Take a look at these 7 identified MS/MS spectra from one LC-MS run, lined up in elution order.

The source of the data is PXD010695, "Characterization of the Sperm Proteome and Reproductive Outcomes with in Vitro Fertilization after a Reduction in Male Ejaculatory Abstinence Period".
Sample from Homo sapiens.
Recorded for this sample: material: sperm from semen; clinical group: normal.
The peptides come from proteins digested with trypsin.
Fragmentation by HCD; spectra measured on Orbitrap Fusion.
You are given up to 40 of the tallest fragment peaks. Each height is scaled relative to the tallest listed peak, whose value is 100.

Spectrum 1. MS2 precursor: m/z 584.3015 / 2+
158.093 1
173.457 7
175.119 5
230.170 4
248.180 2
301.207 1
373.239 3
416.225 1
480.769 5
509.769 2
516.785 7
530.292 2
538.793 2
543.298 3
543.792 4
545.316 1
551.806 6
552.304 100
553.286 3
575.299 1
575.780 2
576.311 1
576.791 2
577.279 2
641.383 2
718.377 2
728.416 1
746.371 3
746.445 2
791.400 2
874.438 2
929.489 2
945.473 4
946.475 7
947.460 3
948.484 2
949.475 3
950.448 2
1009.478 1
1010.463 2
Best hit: [TMT6plex]-M[Oxidation]NTLSSNR
ID confidence: 90%
Share of listed intensity explained: 59%
Backbone bonds with an ion: 3 of 7
Protein match: Dual specificity testis-specific protein kinase 2 (TESK2, Q96S53)
Protein positions: 88-95
Marked peaks: 158.09 (y1-NH3+); 175.12 (y1+); 230.17 (intact tag); 552.30 (parent-CH4SO++); 575.30 (parent-H2O++); 575.78 (parent-NH3++); 576.31 (y5+); 641.38 (b4-CH4SO+); 728.42 (b5-CH4SO+); 791.40 (y7+); 929.49 (b7-CH4SO+)

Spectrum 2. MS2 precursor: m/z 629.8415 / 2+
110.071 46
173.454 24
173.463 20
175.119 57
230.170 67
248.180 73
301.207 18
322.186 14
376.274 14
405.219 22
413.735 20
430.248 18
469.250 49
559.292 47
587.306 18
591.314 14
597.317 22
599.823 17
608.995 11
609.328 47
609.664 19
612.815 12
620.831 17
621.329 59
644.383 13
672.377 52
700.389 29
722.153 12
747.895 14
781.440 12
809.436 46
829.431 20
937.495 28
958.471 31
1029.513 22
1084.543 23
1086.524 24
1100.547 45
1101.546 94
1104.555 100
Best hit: [TMT6plex]-AEEIHQFR
ID confidence: 99%
Share of listed intensity explained: 51%
Backbone bonds with an ion: 7 of 7
Protein match: Androglobin (ADGB, Q8N7X0)
Protein positions: 1567-1574
Marked peaks: 110.07 (H immonium); 175.12 (y1+); 230.17 (intact tag); 301.21 (b1+); 322.19 (y2+); 405.22 (b5++); 430.25 (b2+); 469.25 (b6++); 559.29 (b3+); 587.31 (y4+); 620.83 (parent-H2O++); 621.33 (parent-NH3++); 644.38 (a4+); 672.38 (b4+); 700.39 (y5+); 781.44 (a5+); 809.44 (b5+); 829.43 (y6+); 937.50 (b6+); 958.47 (y7+)

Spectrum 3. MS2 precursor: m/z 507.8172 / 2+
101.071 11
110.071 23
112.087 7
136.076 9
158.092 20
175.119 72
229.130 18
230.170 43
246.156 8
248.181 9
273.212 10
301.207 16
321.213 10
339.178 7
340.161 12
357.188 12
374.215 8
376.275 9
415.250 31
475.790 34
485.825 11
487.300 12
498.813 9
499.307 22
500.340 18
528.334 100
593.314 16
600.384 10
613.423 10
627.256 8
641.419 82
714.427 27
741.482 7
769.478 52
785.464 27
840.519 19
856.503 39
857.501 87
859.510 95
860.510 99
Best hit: [TMT6plex]-ANLIQAR
ID confidence: 99%
Share of listed intensity explained: 56%
Backbone bonds with an ion: 6 of 6
Protein match: Dynein regulatory complex subunit 7 (DRC7, Q8IY82)
Protein positions: 788-794
Marked peaks: 101.07 (Q immonium); 112.09 (R-NH3 immonium); 158.09 (y1-NH3+); 175.12 (y1+); 229.13 (y2-NH3+); 230.17 (intact tag); 246.16 (y2+); 273.21 (a1+); 301.21 (b1+); 357.19 (y3-NH3+); 374.22 (y3+); 415.25 (b2+); 487.30 (y4+); 498.81 (parent-H2O++); 499.31 (parent-NH3++); 500.34 (a3+); 528.33 (b3+); 600.38 (y5+); 613.42 (a4+); 641.42 (b4+); 714.43 (y6+); 741.48 (a5+); 769.48 (b5+); 840.52 (b6+)

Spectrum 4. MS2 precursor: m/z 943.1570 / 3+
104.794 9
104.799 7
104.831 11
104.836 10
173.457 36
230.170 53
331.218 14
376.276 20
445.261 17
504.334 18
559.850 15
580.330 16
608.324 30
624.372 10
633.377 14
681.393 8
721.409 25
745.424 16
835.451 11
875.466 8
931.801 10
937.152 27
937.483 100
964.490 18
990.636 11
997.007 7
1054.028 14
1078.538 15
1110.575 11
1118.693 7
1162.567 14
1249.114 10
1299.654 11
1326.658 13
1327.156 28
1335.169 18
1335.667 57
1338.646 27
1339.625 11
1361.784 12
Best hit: [TMT6plex]-TNYINENMEQNEQK[TMT6plex]EQK[TMT6plex]
ID confidence: 99%
Share of listed intensity explained: 68%
Backbone bonds with an ion: 15 of 16
Protein match: Leucine-rich repeat-containing protein 37B (LRRC37B, Q96QE4)
Protein positions: 873-889
Marked peaks: 230.17 (intact tag); 331.22 (b1+); 376.28 (y1+); 445.26 (b2+); 504.33 (y2+); 559.85 (y5++); 580.33 (a3+); 608.32 (b3+); 624.37 (y6++); 633.38 (y3+); 681.39 (y7++); 721.41 (b4+); 745.42 (y8++); 835.45 (b5+); 875.47 (y10++); 937.15 (parent-H2O+++); 937.48 (parent-NH3+++); 964.49 (b6+); 990.64 (y4+); 997.01 (y12++); 1054.03 (y13++); 1078.54 (b7+); 1110.58 (y14++); 1118.69 (y5+); 1162.57 (b15++); 1249.11 (y16++); 1361.78 (y7+)

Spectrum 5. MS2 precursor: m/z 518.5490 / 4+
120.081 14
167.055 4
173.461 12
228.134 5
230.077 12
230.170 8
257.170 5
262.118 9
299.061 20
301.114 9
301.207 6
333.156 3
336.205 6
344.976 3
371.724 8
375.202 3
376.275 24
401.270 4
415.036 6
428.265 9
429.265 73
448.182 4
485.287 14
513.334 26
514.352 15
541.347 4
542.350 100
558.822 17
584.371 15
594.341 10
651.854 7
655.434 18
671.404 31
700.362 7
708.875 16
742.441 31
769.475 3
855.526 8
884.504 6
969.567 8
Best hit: [TMT6plex]-AQIINDAFNLASAHK[TMT6plex]
ID confidence: 99%
Share of listed intensity explained: 91%
Backbone bonds with an ion: 14 of 14
Protein match: Aminopeptidase N (ANPEP, P15144)
Protein positions: 659-673
Marked peaks: 120.08 (F immonium); 228.13 (int(IN)); 230.08 (int(ND)); 230.17 (intact tag); 257.17 (y2++); 262.12 (int(FN)); 301.11 (int(NDA)); 301.21 (b1+); 333.16 (int(AFN)); 336.21 (y4++); 371.72 (y5++); 375.20 (int(FNL)); 376.28 (y1+); 401.27 (a2+); 428.27 (y6++); 429.27 (b2+); 448.18 (int(NDAF)); 485.29 (y7++); 513.33 (y2+); 514.35 (a3+); 542.35 (b3+); 558.82 (y8++); 584.37 (y3+); 594.34 (y9++); 651.85 (y10++); 655.43 (b4+); 671.40 (y4+); 700.36 (y11-NH3++); 708.88 (y11++); 742.44 (y5+); 769.48 (b5+); 855.53 (y6+); 884.50 (b6+); 969.57 (y7+)

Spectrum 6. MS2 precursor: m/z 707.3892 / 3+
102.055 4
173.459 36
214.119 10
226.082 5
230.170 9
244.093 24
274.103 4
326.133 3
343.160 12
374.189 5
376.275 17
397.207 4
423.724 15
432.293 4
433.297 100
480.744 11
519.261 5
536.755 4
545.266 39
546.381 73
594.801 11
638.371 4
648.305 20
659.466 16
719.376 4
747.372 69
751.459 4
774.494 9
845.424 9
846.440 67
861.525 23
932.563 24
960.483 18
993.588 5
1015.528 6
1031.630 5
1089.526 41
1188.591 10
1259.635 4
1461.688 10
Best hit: [TMT6plex]-SSDEVVNEVASDILGK[TMT6plex]
ID confidence: 99%
Share of listed intensity explained: 79%
Backbone bonds with an ion: 13 of 15
Protein match: Dynein axonemal heavy chain 7 (DNAH7, Q8WXX0)
Protein positions: 3744-3759
Marked peaks: 102.06 (E immonium); 214.12 (int(VN)); 226.08 (int(NE-H2O)); 230.17 (intact tag); 244.09 (int(NE)); 274.10 (int(ASD)); 343.16 (int(VNE)); 376.28 (y1+); 433.30 (y2+); 519.26 (b3+); 546.38 (y3+); 648.31 (b4+); 659.47 (y4+); 719.38 (a5+); 747.37 (b5+); 774.49 (y5+); 846.44 (b6+); 861.53 (y6+); 932.56 (y7+); 960.48 (b7+); 1031.63 (y8+); 1089.53 (b8+); 1188.59 (b9+); 1259.64 (b10+); 1461.69 (b12+)

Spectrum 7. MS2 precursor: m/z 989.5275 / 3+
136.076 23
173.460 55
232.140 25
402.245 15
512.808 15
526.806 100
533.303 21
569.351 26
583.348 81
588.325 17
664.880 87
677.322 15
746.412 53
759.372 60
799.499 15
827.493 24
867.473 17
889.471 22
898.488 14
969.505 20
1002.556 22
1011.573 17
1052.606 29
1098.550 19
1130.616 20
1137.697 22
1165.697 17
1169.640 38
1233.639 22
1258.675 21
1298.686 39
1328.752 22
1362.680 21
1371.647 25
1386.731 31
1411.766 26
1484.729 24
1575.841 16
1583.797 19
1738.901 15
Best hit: [TMT6plex]-RAEQLPQIYYIEGTLQM[Oxidation]VWINR
ID confidence: 90%
Share of listed intensity explained: 60%
Backbone bonds with an ion: 9 of 21
Protein match: Zona pellucida-binding protein 1 (ZPBP, Q9BS86)
Protein positions: 280-301
Marked peaks: 136.08 (Y immonium); 402.25 (y3+); 526.81 (b7++); 583.35 (b8++); 588.33 (y4+); 664.88 (b9++); 746.41 (b10++); 799.50 (a5+); 827.49 (b5+); 867.47 (b12++); 898.49 (y7-CH4SO+); 1011.57 (y8-CH4SO+); 1052.61 (b7+); 1137.70 (a8+); 1165.70 (b8+); 1169.64 (y10-CH4SO+); 1233.64 (y10+); 1298.69 (y11-CH4SO+); 1328.75 (b9+); 1362.68 (y11+); 1411.77 (y12-CH4SO+)